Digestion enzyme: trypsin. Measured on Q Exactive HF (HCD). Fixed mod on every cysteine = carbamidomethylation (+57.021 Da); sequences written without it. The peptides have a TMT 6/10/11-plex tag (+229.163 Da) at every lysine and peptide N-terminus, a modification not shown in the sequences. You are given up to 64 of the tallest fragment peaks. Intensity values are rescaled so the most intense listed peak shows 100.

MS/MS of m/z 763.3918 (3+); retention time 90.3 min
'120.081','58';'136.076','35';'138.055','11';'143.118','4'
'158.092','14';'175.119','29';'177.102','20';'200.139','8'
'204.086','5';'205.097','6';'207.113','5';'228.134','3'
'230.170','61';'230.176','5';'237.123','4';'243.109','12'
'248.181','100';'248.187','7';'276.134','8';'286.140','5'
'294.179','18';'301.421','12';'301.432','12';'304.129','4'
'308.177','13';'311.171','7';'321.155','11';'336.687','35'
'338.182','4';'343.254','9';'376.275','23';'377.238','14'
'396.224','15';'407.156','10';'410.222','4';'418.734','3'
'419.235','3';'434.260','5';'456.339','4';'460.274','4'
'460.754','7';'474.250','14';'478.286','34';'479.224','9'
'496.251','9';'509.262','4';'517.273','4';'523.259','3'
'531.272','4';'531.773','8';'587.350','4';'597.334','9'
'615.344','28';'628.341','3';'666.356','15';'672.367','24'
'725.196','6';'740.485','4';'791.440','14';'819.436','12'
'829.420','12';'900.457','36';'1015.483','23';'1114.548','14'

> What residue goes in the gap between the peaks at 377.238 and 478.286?
The step is 101.048; threonine (T) has residue mass 101.048 and matches it.

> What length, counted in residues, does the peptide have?
18 residues.

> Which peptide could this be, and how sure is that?
FTHGFQNIVDAYGIGTYR
Conf.: 0.99
Other candidates: n/a

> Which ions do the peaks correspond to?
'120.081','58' F immonium;'136.076','35' Y immonium;'138.055','11' unknown;'143.118','4' unknown
'158.092','14' y1-NH3;'175.119','29' y1;'177.102','20' GF-CO internal;'200.139','8' NI-CO internal
'204.086','5' unknown;'205.097','6' GF internal;'207.113','5' unknown;'228.134','3' NI internal
'230.170','61' tag ion;'230.176','5' unknown;'237.123','4' unknown;'243.109','12' QN internal
'248.181','100' unknown;'248.187','7' unknown;'276.134','8' FQ internal;'286.140','5' VDA internal
'294.179','18' unknown;'301.421','12' unknown;'301.432','12' unknown;'304.129','4' unknown
'308.177','13' b3++;'311.171','7' unknown;'321.155','11' y2-NH3;'336.687','35' b4++
'338.182','4' y2;'343.254','9' unknown;'376.275','23' unknown;'377.238','14' b1
'396.224','15' unknown;'407.156','10' DAYG internal;'410.222','4' b5++;'418.734','3' unknown
'419.235','3' unknown;'434.260','5' unknown;'456.339','4' unknown;'460.274','4' b2-H2O
'460.754','7' unknown;'474.250','14' b6++;'478.286','34' b2;'479.224','9' y4-NH3
'496.251','9' y4;'509.262','4' unknown;'517.273','4' unknown;'523.259','3' unknown
'531.272','4' b7++;'531.773','8' unknown;'587.350','4' a3;'597.334','9' b3-H2O
'615.344','28' b3;'628.341','3' b9-H2O++;'666.356','15' y6;'672.367','24' b4
'725.196','6' unknown;'740.485','4' unknown;'791.440','14' a5;'819.436','12' b5
'829.420','12' y7;'900.457','36' y8;'1015.483','23' y9;'1114.548','14' y10

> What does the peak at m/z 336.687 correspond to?
What appears at m/z 336.687 is b4++, namely the first 4 residues (FTHG), charge 2+.